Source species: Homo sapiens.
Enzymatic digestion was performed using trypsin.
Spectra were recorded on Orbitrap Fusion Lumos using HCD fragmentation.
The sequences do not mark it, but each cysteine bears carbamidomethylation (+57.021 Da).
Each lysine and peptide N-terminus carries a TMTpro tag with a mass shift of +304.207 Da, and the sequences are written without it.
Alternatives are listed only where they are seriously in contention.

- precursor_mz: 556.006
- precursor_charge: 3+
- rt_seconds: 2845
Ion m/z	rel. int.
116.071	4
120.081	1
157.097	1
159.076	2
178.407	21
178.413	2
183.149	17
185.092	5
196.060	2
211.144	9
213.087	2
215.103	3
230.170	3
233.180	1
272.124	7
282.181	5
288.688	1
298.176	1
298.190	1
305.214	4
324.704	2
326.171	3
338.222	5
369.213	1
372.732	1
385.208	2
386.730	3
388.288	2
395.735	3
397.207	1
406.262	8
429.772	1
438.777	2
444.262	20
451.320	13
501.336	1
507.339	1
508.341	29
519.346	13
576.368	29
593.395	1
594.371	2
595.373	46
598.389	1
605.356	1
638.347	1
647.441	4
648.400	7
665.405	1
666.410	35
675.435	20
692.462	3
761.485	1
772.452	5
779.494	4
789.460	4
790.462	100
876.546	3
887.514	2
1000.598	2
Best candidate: TIGVDPLASGK
Confidence: 0.99
PTMs: only the fixed ones
Formula: C62[13C]14H130N14[15N]4O22
Monoisotopic mass: 1664.9958 Da
Bonds covered: 10 of 10
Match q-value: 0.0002
Fragment assignments: 157.10 -> int GV, 159.08 -> int AS, 183.15 -> int PL-CO, 185.09 -> int DP-CO, 211.14 -> int PL, 213.09 -> int DP, 215.10 -> int VD, 272.12 -> int GVD, 282.18 -> int PLA, 298.19 -> y3^2, 305.21 -> tag ion, 324.70 -> y4-H2O^2, 326.17 -> int DPL, 369.21 -> int PLAS, 385.21 -> int IGVD, 397.21 -> int DPLA, 406.26 -> b1, 429.77 -> y6-H2O^2, 438.78 -> y6^2, 451.32 -> y1, 501.34 -> b2-H2O, 508.34 -> y2, 519.35 -> b2, 576.37 -> b3, 595.37 -> y3, 647.44 -> a4, 648.40 -> y4-H2O, 666.41 -> y4, 675.44 -> b4, 761.49 -> y5-H2O, 772.45 -> b5-H2O, 779.49 -> y5, 790.46 -> b5, 876.55 -> y6, 887.51 -> b6, 1000.60 -> b7